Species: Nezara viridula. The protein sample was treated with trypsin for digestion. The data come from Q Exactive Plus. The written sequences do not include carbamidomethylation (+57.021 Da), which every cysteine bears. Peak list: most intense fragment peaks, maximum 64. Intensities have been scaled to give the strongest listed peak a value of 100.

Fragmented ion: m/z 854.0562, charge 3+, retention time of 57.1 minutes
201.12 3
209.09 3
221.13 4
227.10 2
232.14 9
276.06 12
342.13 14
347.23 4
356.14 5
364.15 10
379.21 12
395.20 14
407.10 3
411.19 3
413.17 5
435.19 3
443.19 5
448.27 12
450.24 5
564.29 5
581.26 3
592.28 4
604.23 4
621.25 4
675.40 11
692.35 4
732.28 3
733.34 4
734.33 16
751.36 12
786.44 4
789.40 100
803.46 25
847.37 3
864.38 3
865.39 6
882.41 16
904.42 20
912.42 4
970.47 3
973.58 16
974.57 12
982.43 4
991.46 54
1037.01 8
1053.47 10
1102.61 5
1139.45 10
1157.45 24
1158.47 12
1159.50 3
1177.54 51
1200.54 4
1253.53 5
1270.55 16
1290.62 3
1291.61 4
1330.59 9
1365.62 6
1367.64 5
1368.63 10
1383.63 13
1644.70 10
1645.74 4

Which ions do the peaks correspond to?
y2 +GR = 232.14, y3 +F = 379.21, y4 +A = 450.24, y5 +N = 564.29, y6 +Q = 692.35, y7 +P = 789.40, y7++ = 395.20, y8 +D = 904.42, y9 +S = 991.46, y10 +W = 1177.54, y11 +L = 1290.62, b5 = 581.26, b7 +GL = 751.36, b8 +M = 882.41, b10 +CD = 1157.45, b11 +L = 1270.55, b12 +L = 1383.63, y20-NH3++ = 1159.50, b2-NH3 = 209.09, b4-NH3 = 435.19, b6-NH3 = 621.25, b7-H2O = 733.34, b7-NH3 = 734.33, b8-H2O = 864.38, b8-NH3 = 865.39, b10-H2O = 1139.45, b11-NH3 = 1253.53, b12-H2O = 1365.62, internal PE = 227.10, internal CD = 276.06, internal PEE = 356.14, internal MCD = 407.10, internal PEEG = 413.17

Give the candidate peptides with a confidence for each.
1) QPPEEGLMCDLLWSDPQNAFGR - 0.99

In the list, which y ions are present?
y2, y3, y4, y5, y6, y7, y8, y9, y10 and y11.

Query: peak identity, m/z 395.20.
The peak at m/z 395.20 is the ion y7++, which here means the last 7 residues (PQNAFGR), charge 2+.